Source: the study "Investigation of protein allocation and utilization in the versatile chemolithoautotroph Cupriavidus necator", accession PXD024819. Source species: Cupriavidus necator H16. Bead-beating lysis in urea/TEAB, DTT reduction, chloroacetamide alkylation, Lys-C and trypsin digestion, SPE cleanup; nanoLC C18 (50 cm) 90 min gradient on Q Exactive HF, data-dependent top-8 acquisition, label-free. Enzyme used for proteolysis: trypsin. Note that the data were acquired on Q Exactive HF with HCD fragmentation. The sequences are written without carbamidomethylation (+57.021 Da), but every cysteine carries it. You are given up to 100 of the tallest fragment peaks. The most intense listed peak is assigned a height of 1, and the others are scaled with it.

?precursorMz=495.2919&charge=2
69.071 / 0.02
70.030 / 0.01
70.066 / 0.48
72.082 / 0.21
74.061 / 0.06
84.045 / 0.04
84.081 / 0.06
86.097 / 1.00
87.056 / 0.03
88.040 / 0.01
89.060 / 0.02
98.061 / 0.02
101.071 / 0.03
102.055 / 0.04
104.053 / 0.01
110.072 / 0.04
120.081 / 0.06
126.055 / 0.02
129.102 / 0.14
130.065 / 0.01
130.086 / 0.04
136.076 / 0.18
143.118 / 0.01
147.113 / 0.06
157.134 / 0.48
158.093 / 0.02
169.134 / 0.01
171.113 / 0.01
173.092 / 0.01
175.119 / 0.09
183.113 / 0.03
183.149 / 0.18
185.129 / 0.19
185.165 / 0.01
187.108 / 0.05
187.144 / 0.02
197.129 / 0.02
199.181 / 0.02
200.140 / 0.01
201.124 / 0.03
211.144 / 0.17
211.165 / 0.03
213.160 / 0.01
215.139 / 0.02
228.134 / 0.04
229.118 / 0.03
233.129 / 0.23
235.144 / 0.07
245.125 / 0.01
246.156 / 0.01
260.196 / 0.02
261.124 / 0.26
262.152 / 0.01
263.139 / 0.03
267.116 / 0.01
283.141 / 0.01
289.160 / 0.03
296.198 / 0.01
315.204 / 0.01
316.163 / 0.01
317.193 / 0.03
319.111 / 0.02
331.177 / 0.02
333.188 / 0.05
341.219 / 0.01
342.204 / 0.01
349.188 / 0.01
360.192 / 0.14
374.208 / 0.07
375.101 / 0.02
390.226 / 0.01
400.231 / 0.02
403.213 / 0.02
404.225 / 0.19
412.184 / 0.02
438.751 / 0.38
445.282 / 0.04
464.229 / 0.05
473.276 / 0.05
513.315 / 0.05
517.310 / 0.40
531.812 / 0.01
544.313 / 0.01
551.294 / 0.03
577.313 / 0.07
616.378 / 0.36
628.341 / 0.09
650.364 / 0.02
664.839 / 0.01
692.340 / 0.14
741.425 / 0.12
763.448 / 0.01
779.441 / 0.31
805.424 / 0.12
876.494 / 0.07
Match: LPYVLAASR
Est. probability: 99%
PTMs: none | Theoretical neutral mass: 988.5706 Da | Mass error: -1.3 ppm | Bond coverage: 8 of 8 | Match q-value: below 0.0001 | Organism: Cupriavidus necator | Residues whose order the peaks leave open: none
Marked peaks:
- Imm-P, 70.07
- Imm-V, 72.08
- Imm-L/I, 86.10
- Imm-Y, 136.08
- y1-17, 158.09
- y1, 175.12
- a2, 183.15
- internal VL-28, 185.17
- b2, 211.14
- internal VL, 213.16
- internal PY-28, 233.13
- internal YV-28, 235.14
- y2-17, 245.13
- internal PY, 261.12
- y2, 262.15
- internal YV, 263.14
- y3-17, 316.16
- y3, 333.19
- internal PYV, 360.19
- b3, 374.21
- y7^2+, 390.23
- y4, 404.23
- y8^2+, 438.75
- a4, 445.28
- b4, 473.28
- y5, 517.31
- internal PYVLA, 544.31
- y6, 616.38
- y7, 779.44
- y8, 876.49
Likely interfering peptide: AIIDIM(ox)AAR (2+, m/z 495.28): b2 185.13, y2 246.16, y3 317.19, y4 464.23, y5 577.31, y6 692.34, y7 805.42